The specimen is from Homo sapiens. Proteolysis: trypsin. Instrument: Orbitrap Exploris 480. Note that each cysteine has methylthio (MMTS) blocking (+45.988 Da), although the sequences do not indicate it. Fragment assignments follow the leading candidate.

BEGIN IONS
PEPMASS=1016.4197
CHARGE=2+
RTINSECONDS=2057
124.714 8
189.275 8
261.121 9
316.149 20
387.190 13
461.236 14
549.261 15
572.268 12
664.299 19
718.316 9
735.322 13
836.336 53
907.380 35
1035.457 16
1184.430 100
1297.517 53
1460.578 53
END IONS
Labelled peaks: y5 549.261, y6 664.299, y8 836.336, y9 907.380, y11 1184.430, y12 1297.517, y13 1460.578, b3 316.149, b4 387.190, b6 572.268, b7 735.322
Best candidate: LSDAGQYLCQAGDDSNSNK (99%)
Matched intensity: 86%; Backbone bonds with an ion: 9 of 18; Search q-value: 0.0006; Protein's organism: Homo sapiens; Order not shown by the fragments: L1-D3, G5-Q6, C9-Q10, G12-D13, S15-K19